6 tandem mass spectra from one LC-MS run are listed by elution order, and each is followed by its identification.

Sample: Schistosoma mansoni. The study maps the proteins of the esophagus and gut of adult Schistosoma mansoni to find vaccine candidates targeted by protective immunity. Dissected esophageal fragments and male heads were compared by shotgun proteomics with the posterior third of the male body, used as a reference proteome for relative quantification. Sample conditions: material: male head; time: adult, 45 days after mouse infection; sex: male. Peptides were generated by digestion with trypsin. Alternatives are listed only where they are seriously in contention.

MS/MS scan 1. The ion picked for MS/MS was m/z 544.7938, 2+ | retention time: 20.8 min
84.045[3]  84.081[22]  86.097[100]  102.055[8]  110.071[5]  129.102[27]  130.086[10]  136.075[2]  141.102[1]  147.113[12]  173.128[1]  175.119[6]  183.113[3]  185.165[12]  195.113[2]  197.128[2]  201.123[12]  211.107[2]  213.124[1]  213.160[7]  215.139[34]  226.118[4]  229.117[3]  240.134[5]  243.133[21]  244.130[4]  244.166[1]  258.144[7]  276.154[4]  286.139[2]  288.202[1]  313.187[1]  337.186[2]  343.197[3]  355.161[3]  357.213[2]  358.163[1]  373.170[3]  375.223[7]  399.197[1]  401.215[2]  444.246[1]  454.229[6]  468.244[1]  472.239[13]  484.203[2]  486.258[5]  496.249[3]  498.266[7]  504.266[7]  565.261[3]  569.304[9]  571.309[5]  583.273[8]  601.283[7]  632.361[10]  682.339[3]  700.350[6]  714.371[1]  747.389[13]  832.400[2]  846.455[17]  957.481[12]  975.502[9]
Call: IEVDKEVEK (very strong, 99%)
Cleavages seen: 8 of 8
Order taken from the database: none
Peaks accounted for:
  84.045 immonium E-H2O
  84.081 immonium K-NH3
  86.097 immonium L/I
  102.055 immonium E
  129.102 y1-H2O
  130.086 y1-NH3
  147.113 y1
  201.123 internal EV-CO
  211.107 internal EV-H2O
  215.139 a2
  229.117 internal EV
  243.133 b2
  244.130 internal DK
  258.144 y2-H2O
  276.154 y2
  343.197 internal VDK
  355.161 internal DKE-H2O
  357.213 y3-H2O
  358.163 internal EVE
  373.170 internal DKE
  375.223 y3
  472.239 internal EVDK
  486.258 y4-H2O
  504.266 y4
  632.361 y5
  714.371 b6
  747.389 y6
  846.455 y7
  957.481 y8-H2O
  975.502 y8

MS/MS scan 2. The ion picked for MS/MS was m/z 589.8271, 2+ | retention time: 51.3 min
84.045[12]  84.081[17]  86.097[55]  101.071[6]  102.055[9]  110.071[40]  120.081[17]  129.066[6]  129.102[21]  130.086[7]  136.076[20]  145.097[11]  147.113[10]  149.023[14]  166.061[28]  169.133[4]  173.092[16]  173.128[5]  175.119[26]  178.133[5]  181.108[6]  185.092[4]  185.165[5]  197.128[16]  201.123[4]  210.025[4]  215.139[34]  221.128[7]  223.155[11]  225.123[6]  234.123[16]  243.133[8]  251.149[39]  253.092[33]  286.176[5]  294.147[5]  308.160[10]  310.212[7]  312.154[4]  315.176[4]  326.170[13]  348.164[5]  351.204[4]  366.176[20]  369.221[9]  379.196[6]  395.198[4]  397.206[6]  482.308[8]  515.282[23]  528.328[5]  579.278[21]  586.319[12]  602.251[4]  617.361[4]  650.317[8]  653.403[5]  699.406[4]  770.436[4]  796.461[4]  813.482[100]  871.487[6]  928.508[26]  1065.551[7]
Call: IHDPVLLSER (very strong, 99%)
Cleavages seen: 4 of 9
Protein match: Aspartate--tRNA ligase, cytoplasmic (G4VJ11)
Order taken from the database: I1-H2, P4-V5, L6-E9
Peaks accounted for:
  84.045 immonium E-H2O
  86.097 immonium L/I
  102.055 immonium E
  110.071 immonium H
  175.119 y1
  223.155 a2
  251.149 b2
  310.212 internal PVL
  312.154 internal DPV
  348.164 b3-H2O
  366.176 b3
  617.361 y5
  699.406 y6-NH3
  796.461 y7-NH3
  813.482 y7
  928.508 y8

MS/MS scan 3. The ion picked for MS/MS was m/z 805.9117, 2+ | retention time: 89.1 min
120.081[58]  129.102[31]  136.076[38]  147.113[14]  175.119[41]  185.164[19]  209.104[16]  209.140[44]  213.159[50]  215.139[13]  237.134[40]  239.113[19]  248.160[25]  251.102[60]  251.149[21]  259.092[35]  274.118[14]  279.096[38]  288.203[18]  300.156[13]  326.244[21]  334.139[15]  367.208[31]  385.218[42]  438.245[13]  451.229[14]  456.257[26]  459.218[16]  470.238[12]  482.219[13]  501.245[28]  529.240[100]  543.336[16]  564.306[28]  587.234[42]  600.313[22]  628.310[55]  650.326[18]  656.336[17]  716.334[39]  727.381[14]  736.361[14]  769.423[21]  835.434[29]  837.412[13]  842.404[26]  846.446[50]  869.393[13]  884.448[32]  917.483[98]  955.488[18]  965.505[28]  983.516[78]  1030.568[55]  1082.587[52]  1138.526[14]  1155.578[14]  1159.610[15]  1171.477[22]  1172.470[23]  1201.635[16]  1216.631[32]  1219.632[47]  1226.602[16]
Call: DYIHVVDLAEAHTK (very strong, 99%)
Cleavages seen: 11 of 13
Protein match: UDP-glucose 4-epimerase (G4VEM1)
Order taken from the database: D1-Y2, A9-E10
Peaks accounted for:
  129.102 y1-H2O
  136.076 immonium Y
  147.113 y1
  209.104 internal AH
  209.140 internal HV-CO
  237.134 internal HV
  239.113 internal HT
  248.160 y2
  251.102 a2
  251.149 internal IH
  279.096 b2
  300.156 internal DLA
  367.208 y3-H2O
  385.218 y3
  438.245 y4-H2O
  451.229 internal HVVD
  456.257 y4
  501.245 a4
  529.240 b4
  600.313 a5
  628.310 b5
  656.336 y6
  727.381 b6
  769.423 y7
  842.404 b7
  884.448 y8
  955.488 b8
  965.505 y9-H2O
  983.516 y9
  1082.587 y10
  1155.578 b10
  1201.635 y11-H2O
  1219.632 y11
  1226.602 b11

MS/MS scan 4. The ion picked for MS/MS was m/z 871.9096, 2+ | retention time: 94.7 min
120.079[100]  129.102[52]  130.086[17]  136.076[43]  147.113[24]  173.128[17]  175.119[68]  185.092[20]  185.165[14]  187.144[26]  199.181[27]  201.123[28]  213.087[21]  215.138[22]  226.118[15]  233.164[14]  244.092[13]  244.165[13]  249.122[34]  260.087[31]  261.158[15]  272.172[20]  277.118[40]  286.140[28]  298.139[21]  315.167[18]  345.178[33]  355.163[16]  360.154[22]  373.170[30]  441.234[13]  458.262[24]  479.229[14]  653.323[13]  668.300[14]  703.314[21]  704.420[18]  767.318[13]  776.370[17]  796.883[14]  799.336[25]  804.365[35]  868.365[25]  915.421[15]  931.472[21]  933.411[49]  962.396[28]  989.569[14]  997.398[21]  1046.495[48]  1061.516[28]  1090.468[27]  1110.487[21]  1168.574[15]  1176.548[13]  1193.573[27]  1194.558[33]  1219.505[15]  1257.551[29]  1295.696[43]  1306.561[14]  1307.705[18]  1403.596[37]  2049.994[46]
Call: LSDGLFLETC[Carbamidomethyl]QNM[Oxidation]AK (very strong, 99%)
Cleavages seen: 9 of 14
Protein match: Isocitrate dehydrogenase [NAD] subunit, mitochondrial (A0A3Q0KCX7)
Order taken from the database: L1-S2, D3-G4, C10-Q11, N12-A14
Peaks accounted for:
  120.079 immonium F
  129.102 y1-H2O
  130.086 y1-NH3
  147.113 y1
  173.128 a2
  201.123 b2
  260.087 internal SDG
  286.140 internal DGL
  298.139 b3-H2O
  345.178 a4
  355.163 b4-H2O
  373.170 b4
  479.229 y4
  703.314 y6-CH4SO
  767.318 y6
  804.365 y7-CH4SO
  868.365 y7
  933.411 y8-CH4SO
  997.398 y8
  1046.495 y9-CH4SO
  1110.487 y9
  1257.551 y10
Likely also present: IIDPSEQYMTYNDR, charge 2, m/z 872.90; its peaks: y1 175.119, y5 668.300, y6 799.336, y8 1090.468, y9 1219.505, y11 1403.596

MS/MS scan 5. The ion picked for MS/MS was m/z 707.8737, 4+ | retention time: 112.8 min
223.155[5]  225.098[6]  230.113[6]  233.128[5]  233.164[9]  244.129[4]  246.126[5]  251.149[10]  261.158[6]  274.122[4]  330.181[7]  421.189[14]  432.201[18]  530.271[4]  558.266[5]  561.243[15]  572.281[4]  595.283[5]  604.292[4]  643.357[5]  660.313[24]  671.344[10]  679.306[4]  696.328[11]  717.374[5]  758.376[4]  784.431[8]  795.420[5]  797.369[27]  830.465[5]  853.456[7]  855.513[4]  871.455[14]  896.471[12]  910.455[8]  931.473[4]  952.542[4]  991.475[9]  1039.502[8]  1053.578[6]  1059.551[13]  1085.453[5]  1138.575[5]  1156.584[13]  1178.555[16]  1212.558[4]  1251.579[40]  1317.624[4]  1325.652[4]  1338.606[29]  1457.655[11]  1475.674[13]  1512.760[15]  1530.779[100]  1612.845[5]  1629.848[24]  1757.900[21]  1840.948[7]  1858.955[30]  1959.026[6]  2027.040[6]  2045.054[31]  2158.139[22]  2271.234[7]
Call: VGYTHLLSVTQVPVRPFTHTQYER (very strong, 99%)
Cleavages seen: 11 of 23
Protein match: Dolichyl-diphosphooligosaccharide--protein glycosyltransferase 48 kDa subunit (G4V7R9)
Order taken from the database: V1-H5, S8-V9, V14-R15, P16-H19, Q21-R24
Peaks accounted for:
  223.155 internal HL-CO
  230.113 internal TQ
  251.149 internal HL
  530.271 a5
  558.266 b5
  595.283 y4
  643.357 a6
  671.344 b6
  679.306 y5-NH3
  696.328 y5
  717.374 y11²⁺
  784.431 b7
  853.456 b8-H2O
  1053.578 b10-H2O
  1178.555 y9
  1317.624 y10-NH3
  1512.760 y12-H2O
  1530.779 y12
  1629.848 y13
  1757.900 y14
  1840.948 y15-H2O
  1858.955 y15
  2027.040 y17-H2O
  2045.054 y17
  2158.139 y18
  2271.234 y19
Likely also present: LFC[Carbamidomethyl]ILHSPDELHVEPC[Carbamidomethyl]R, charge 3, m/z 708.01; its peaks: b2 261.158, b3 421.189, y3 432.201, y4 561.243, y5 660.313, y6 797.369, y7 910.455, y8 1039.502, y10 1251.579, b11 1325.652, y11 1338.606, y12 1475.674

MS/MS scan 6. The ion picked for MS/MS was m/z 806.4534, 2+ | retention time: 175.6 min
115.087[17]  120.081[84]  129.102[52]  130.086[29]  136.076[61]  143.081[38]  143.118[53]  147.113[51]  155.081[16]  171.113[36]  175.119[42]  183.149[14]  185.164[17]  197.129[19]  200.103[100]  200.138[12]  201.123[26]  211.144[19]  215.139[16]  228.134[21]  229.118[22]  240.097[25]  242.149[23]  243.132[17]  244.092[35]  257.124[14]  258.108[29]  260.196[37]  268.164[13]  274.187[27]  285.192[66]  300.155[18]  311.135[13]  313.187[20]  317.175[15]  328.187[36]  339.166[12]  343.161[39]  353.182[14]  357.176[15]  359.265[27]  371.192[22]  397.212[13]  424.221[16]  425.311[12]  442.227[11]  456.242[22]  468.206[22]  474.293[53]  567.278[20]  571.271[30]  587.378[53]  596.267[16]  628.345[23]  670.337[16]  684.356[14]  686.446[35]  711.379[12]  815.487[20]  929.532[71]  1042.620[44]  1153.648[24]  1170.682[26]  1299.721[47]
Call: AAGLEQLNEVLDVIK (very strong, 99%)
Cleavages seen: 13 of 14
Protein match: Eukaryotic translation initiation factor 2 subunit 1 (Q95W35)
Order taken from the database: none
Peaks accounted for:
  115.087 a2
  129.102 y1-H2O
  130.086 y1-NH3
  143.081 b2
  147.113 y1
  200.103 b3
  242.149 internal AGL
  260.196 y2
  285.192 a4
  300.155 internal GLE
  313.187 b4
  328.187 internal VLD
  339.166 internal LNE-H2O
  343.161 internal NEV
  353.182 internal LEQ-H2O
  357.176 internal LNE
  359.265 y3
  371.192 internal LEQ
  424.221 b5-H2O
  442.227 b5
  456.242 internal LNEV
  474.293 y4
  587.378 y5
  686.446 y6
  815.487 y7
  929.532 y8
  1042.620 y9
  1153.648 y10-NH3
  1170.682 y10
  1299.721 y11